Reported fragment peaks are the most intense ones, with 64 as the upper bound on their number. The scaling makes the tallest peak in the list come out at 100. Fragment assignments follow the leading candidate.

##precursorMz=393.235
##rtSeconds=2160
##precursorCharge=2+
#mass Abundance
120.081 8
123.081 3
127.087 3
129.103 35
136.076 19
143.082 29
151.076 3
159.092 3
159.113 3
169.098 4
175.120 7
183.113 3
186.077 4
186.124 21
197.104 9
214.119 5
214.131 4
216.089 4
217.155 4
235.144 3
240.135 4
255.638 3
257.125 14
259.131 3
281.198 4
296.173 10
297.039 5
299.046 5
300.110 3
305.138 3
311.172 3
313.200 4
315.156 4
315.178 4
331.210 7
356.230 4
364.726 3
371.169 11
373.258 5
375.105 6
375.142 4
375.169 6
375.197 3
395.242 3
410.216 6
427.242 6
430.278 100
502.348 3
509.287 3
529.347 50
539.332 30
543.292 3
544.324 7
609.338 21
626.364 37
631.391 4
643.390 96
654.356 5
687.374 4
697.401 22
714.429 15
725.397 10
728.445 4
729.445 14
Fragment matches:
430.278  y4+
643.390  y6+
529.347  y5+
626.364  y6-NH3+
143.082  b2+
697.401  y7-NH3+
186.124  internal NV-CO
714.429  y7+
257.125  b3+
427.242  internal NVGR
373.258  y3+
214.119  internal NV
313.200  internal VGR
217.155  y2+
214.131  internal GR
356.230  y3-NH3+
Best match: AANVGRVV
Probability: 0.99
Next best: n/a
PTMs: none | Monoisotopic mass: 784.4555 Da | Explained intensity: 57% | Bond coverage: 6 of 7 | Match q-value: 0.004 | Source protein: Protein LRATD1 (LRATD1, Q96KN4) | Position in protein: 171-178 | Species: Homo sapiens | Observed mass: 784.455 Da | Residues whose order the peaks leave open: none

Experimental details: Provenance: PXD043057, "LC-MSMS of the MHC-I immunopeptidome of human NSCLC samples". The sample under study is from Homo sapiens. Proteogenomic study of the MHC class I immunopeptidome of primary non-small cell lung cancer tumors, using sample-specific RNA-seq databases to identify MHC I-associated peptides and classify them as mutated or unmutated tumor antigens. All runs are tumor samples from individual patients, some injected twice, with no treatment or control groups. Conditions of this sample: material: lung tumor tissue; clinical group: non-small cell lung carcinoma; extract: MHC class I immunoprecipitation (W6/32), eluted peptides. A protease was not used on the sample before the peptides were measured. The data come from orbitrap.